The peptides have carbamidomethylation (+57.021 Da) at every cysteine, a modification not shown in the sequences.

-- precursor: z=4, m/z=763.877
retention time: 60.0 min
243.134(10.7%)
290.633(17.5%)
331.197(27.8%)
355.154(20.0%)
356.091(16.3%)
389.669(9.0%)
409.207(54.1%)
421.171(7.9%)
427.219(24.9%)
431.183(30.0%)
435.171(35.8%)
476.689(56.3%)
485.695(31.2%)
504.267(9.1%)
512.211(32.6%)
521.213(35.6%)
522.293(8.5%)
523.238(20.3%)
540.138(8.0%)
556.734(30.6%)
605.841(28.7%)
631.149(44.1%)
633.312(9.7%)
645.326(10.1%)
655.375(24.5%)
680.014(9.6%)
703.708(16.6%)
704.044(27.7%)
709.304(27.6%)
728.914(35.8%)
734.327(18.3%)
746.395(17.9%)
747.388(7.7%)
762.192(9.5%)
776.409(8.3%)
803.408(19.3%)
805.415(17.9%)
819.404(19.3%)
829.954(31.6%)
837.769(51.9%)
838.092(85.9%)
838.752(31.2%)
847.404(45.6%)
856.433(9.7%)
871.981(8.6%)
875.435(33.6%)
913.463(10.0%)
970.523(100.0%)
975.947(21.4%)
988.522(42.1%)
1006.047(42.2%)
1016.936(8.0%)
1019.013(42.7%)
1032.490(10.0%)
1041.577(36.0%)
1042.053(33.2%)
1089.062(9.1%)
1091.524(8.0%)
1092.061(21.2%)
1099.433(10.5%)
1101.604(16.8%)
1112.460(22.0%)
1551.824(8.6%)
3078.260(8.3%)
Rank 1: RNHDGECTAAPTNRQIEILELEDLEK picked at isotope +1
Chance of being right: 90%
Elemental formula: C126H207N39O47S
Calculated mass: 3050.4727 Da
Matched intensity: 41%
Cleavages seen: 13 of 25
From protein: Nuclear pore complex protein Nup160 (NUP160, Q12769)
Location: 1160-1185
Organism: Homo sapiens
Residues whose order the peaks leave open: R1-D4, P11-E17, D23-K26
Assignments: 243.134 (IE internal), 290.633 (b5(2+)), 355.154 (b6(2+)), 435.171 (b7(2+)), 476.689 (b8-H2O(2+)), 485.695 (b8(2+)), 504.267 (y4), 512.211 (b9-H2O(2+)), 521.213 (b9(2+)), 523.238 (b4), 556.734 (b10(2+)), 633.312 (y5), 709.304 (b6), 746.395 (y6), 875.435 (y7), 970.523 (y16(2+)), 975.947 (b17(2+)), 988.522 (y8), 1006.047 (y17(2+)), 1032.490 (b18(2+)), 1101.604 (y9), 1112.460 (b10)

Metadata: Sample origin: Homo sapiens. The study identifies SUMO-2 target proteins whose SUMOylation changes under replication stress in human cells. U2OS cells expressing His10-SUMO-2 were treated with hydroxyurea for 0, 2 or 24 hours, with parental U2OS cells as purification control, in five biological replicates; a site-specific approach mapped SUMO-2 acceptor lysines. Conditions of this sample: strain: U2OS; treatment: hydroxyurea; time: 2 h; extract: His10-SUMO-2 conjugate purification (denaturing). Proteolysis: trypsin. Fragmentation used: HCD.